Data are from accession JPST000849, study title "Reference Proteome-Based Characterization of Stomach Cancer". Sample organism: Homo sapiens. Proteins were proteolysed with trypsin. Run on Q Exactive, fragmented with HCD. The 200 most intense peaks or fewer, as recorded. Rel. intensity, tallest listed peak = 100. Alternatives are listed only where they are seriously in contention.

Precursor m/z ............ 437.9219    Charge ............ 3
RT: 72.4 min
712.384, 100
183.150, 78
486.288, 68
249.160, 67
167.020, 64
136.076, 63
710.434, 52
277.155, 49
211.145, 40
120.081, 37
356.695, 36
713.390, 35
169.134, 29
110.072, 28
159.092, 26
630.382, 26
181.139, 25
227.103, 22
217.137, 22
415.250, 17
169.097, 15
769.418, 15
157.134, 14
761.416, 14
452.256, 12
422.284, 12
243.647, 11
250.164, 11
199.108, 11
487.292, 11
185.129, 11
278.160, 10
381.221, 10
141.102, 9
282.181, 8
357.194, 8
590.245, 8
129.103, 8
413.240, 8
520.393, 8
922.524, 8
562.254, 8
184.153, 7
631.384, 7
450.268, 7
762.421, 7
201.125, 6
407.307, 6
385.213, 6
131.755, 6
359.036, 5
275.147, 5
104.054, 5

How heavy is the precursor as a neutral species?
M = (m/z − 1.00728) × 3 = 1310.744 Da.

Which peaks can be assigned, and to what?
y1 181.14, y4 486.29, y4²⁺ 243.65, y6 712.38, y6²⁺ 356.70, y7²⁺ 413.24, y8 922.52, b2 277.16, a2 249.16, int. IP-CO 183.15, int. PE-CO 199.11, int. IP 211.15, int. PE 227.10, int. YIPL 487.29, Imm-H 110.07, Imm-Y 136.08, int. IP-CO isotope 184.15, a2 isotope 250.16, b2 isotope 278.16, y6²⁺ isotope 357.19, y6 isotope 713.39

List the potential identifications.
  IYIPLPEPHAR[+6.0201] - 99%

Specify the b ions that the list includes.
b2.

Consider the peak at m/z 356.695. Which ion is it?
The ion observed at m/z 356.695 is y6²⁺. It represents the last 6 residues (PEPHAR), charge 2+.